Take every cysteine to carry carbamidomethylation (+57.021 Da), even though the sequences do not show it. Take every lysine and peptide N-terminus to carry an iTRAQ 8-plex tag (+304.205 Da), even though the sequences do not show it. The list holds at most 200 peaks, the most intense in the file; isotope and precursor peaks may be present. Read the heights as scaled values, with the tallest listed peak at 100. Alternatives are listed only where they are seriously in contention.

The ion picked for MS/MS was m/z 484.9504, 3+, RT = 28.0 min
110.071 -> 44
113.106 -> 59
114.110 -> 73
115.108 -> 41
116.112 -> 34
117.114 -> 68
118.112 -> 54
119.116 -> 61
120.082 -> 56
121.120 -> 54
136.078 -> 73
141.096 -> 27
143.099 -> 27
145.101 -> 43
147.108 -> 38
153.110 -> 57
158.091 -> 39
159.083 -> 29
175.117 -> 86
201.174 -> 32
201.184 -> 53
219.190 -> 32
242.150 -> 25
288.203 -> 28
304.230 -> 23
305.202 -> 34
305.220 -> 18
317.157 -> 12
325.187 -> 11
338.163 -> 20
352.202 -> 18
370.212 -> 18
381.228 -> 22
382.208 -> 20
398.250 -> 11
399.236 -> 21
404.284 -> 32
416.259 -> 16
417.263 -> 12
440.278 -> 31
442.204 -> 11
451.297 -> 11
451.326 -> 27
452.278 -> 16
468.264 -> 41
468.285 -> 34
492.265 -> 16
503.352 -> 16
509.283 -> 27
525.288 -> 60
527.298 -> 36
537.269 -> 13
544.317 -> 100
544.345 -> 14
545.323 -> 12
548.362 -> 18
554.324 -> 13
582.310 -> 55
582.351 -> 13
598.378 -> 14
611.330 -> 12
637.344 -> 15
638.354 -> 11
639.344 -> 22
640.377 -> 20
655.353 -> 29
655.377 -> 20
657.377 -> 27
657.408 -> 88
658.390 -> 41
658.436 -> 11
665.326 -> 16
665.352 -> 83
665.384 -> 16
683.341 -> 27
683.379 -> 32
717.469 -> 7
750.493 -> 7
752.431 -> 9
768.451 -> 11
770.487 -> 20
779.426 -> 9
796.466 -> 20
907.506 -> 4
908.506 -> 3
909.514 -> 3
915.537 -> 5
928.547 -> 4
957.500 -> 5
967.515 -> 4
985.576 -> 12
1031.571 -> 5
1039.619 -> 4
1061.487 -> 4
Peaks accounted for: 175.12 y1, 288.20 y2, 416.26 y3, 544.32 y4, 657.41 y5, 770.49 y6, 928.55 y8, 985.58 y9, 468.29 b1, 525.29 b2, 582.31 b3, 683.38 b4, 796.47 b5, 158.09 y1-NH3, 398.25 y3-H2O, 399.24 y3-NH3, 527.30 y4-NH3, 640.38 y5-NH3, 665.35 b4-H2O, 440.28 a1, 554.32 a3, 655.38 a4, 768.45 a5, 242.15 LQ internal, 370.21 LQQ internal, 136.08 imm Y, 113.11 reporter ion, 114.11 reporter ion, 115.11 reporter ion, 116.11 reporter ion, 117.11 reporter ion, 118.11 reporter ion, 119.12 reporter ion, 121.12 reporter ion, 545.32 y4 M+1
Best hit: YGGTILQQLR
How sure: 0.99
Mods: only the fixed ones; Calculated monoisotopic mass: 1451.8403 Da; Precursor mass error: -7.5 ppm; Bonds covered: 9 of 9; Neutral mass: 1451.829 Da; Order not shown by the fragments: none

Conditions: organism=Arachis hypogaea. The sample: run type: fraction series; material: shell; extract: high-pH reversed-phase peptide fraction; itraq channels: mixed treatment conditions. Cleavage enzyme: trypsin. Data acquired on TripleTOF 5600.